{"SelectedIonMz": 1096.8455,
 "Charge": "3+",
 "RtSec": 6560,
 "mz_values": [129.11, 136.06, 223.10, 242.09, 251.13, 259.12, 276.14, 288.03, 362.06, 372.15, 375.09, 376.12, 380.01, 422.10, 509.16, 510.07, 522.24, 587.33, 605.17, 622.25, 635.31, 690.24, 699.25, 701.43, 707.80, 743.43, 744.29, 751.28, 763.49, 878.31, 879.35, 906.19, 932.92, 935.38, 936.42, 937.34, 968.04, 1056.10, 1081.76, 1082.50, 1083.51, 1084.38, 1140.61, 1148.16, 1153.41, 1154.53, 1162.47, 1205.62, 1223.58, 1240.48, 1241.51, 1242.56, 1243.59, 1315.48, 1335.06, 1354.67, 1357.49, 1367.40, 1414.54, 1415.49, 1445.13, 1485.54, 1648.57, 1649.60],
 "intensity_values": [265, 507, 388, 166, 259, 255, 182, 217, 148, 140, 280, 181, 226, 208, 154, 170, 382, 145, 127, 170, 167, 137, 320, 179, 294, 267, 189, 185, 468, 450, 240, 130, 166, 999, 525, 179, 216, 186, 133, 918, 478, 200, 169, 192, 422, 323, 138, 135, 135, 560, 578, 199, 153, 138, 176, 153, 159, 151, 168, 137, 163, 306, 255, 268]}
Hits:
  SYEELEENYTRAYSEALSAFGN(+0.98)GALFVEK: near certain
PTMs: deamidation on N22
Formula: C147H214N34O52
Precursor mass error: +0.0 ppm
Share of listed intensity explained: 64%
Measured neutral mass: 3287.515 Da
Residues whose order the peaks leave open: S1-Y2, E7-N8, Y9-R11, S14-E15, A16-L17, G23-A24, E28-K29
Fragment matches: 136.06 -> immonium Y | 223.10 -> a2 | 251.13 -> b2 | 276.14 -> y2 | 362.06 -> b3-H2O | 375.09 -> y3 | 380.01 -> b3 | 509.16 -> b4 | 522.24 -> y4 | 622.25 -> b5 | 635.31 -> y5 | 707.80 -> b11²⁺ | 743.43 -> b12²⁺ | 751.28 -> b6 | 763.49 -> y7 | 878.31 -> y8 | 879.35 -> y8+i | 932.92 -> b15²⁺ | 935.38 -> y9 | 936.42 -> y9+i | 1082.50 -> y10 | 1083.51 -> y10+i | 1148.16 -> y21²⁺ | 1153.41 -> y11 | 1154.53 -> y11+i | 1223.58 -> y12-NH3 | 1240.48 -> y12 | 1414.54 -> b11 | 1415.49 -> b11+i | 1485.54 -> b12 | 1648.57 -> b13 | 1649.60 -> b13+i

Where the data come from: The sample comes from Xenopus laevis. Recorded for this sample: material: egg extract; extract: biotinylated H3.3 N-terminal tail peptide pull-down, streptavidin beads. Proteins were digested with trypsin. Setup: Orbitrap Fusion, HCD. Expect fragment mass errors of up to 0.5 m/z.